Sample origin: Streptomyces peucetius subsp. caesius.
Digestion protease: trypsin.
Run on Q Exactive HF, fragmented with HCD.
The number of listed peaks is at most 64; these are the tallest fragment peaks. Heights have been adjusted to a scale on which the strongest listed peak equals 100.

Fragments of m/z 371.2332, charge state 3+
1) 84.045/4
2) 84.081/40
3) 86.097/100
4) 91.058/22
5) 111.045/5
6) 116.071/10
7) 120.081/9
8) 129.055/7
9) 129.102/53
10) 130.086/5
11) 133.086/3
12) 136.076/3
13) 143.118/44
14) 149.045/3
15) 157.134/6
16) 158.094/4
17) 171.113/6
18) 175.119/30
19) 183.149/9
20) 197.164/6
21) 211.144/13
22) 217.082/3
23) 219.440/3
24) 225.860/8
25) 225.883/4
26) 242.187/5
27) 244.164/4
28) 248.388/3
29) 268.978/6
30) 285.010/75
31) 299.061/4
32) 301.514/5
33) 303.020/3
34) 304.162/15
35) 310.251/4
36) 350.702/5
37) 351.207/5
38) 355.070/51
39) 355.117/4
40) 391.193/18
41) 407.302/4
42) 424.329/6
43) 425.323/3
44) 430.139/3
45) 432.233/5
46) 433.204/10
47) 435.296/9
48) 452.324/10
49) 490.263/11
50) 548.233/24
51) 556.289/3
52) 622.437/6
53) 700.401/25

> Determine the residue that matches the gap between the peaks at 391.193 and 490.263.
A difference of 99.070 is observed; it matches valine (V), residue mass 99.068.

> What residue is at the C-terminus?
Arginine (R).

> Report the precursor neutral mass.
1110.678 Da, calculated as (m/z − 1.00728) × 3.

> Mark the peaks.
84.045 is imm(E-H2O); 84.081 is imm(K-NH3); 86.097 is imm(L/I); 143.118 is a2; 158.094 is y1-NH3; 171.113 is b2; 175.119 is y1; 304.162 is y2; 350.702 is y6++; 391.193 is y3; 452.324 is int. LIKP; 490.263 is y4; 700.401 is y6

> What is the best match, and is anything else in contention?
GLIKPLVSER 99%